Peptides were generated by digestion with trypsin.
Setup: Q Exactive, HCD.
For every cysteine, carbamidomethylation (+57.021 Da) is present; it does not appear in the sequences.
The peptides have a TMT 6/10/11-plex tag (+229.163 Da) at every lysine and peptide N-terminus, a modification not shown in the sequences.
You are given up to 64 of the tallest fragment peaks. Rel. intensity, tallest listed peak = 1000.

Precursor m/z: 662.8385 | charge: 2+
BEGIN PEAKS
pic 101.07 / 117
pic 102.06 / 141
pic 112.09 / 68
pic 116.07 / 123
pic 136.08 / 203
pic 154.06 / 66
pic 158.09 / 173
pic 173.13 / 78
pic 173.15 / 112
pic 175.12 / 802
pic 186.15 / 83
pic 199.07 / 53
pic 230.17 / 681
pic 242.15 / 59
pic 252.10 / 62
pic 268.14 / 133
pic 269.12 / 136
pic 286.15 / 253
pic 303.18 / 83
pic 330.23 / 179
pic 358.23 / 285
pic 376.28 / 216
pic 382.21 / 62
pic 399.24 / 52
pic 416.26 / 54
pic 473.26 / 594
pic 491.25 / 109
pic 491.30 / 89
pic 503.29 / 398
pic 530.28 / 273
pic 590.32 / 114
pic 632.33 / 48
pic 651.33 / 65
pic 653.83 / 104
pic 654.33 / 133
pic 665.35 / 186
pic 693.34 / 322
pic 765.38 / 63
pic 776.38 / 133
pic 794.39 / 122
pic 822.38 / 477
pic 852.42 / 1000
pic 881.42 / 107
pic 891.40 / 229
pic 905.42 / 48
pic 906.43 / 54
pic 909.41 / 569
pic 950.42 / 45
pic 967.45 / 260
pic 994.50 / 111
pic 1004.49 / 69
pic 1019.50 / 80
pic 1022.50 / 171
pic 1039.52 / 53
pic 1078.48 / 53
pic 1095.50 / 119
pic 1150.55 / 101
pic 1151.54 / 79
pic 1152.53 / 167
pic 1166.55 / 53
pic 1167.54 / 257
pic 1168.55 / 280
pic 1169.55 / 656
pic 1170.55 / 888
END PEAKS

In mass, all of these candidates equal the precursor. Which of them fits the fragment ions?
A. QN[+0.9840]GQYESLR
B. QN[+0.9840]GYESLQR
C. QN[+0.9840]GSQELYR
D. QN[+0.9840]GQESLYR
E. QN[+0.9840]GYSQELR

Option B: QN[+0.9840]GYESLQR. Series b and y, matched ions: 7 for A, 15 for B, 7 for C, 7 for D and 9 for E.

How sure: high
Fragment ions: 175.12 y1, 303.18 y2, 416.26 y3, 503.29 y4, 632.33 y5, 852.42 y7, 967.45 y8, 358.23 b1, 473.26 b2, 530.28 b3, 693.34 b4, 822.38 b5, 909.41 b6, 1022.50 b7, 1150.55 b8, 158.09 y1-NH3, 286.15 y2-NH3, 399.24 y3-NH3, 950.42 y8-NH3, 891.40 b6-H2O, 1004.49 b7-H2O, 330.23 a1, 665.35 a4, 794.39 a5, 881.42 a6, 994.50 a7, 653.83 p-H2O 2+, 654.33 p-NH3 2+, 242.15 int(LQ), 101.07 imm(Q), 102.06 imm(E), 112.09 imm(R-NH3), 136.08 imm(Y), 230.17 cleaved tag